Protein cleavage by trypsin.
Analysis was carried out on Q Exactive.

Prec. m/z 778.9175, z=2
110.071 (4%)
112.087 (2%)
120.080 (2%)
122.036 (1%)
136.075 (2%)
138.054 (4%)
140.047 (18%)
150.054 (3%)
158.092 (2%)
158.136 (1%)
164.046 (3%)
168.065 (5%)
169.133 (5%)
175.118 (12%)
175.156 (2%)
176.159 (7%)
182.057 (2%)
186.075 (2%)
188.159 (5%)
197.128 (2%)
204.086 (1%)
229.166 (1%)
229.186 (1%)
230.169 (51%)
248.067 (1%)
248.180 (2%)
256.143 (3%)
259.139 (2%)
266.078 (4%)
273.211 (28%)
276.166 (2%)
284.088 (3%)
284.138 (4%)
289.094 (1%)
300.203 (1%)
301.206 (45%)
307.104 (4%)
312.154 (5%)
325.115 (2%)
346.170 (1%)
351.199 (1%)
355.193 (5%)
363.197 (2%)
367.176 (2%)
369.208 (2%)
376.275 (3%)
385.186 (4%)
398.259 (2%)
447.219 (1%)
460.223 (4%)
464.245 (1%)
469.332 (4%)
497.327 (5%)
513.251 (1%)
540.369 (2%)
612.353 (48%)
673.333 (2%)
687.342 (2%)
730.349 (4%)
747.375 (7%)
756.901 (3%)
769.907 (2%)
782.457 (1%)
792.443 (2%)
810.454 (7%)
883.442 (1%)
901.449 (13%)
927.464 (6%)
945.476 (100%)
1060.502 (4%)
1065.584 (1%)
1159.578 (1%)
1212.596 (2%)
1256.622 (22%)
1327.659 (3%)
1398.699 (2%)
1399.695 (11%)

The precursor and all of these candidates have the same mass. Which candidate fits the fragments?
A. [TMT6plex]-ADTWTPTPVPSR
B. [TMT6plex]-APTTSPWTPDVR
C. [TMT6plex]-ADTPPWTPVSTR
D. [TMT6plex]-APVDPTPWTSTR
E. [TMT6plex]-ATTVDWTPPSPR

Choice D, [TMT6plex]-APVDPTPWTSTR. For the b and y ions, the match counts are 4 for A, 5 for B, 5 for C, 14 for D and 3 for E.

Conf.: 99%
Interpreted peaks: 112.087 = Imm-R-NH3 | 158.092 = y1-NH3+ | 169.133 = internal PV-CO | 175.118 = y1+ | 197.128 = internal PV | 230.169 = whole tag | 256.143 = internal PW-CO | 259.139 = y2-NH3+ | 273.211 = a1+ | 276.166 = y2+ | 284.138 = internal PW | 301.206 = b1+ | 312.154 = internal PVD | 346.170 = y3-NH3+ | 363.197 = y3+ | 367.176 = internal TPW-H2O | 385.186 = internal TPW | 398.259 = b2+ | 447.219 = y4-NH3+ | 464.245 = y4+ | 469.332 = a3+ | 497.327 = b3+ | 612.353 = b4+ | 730.349 = y6-NH3+ | 747.375 = y6+ | 769.907 = prec-H2O++ | 782.457 = a6+ | 792.443 = b6-H2O+ | 810.454 = b6+ | 927.464 = y8-H2O+ | 945.476 = y8+ | 1060.502 = y9+ | 1159.578 = y10+ | 1256.622 = y11+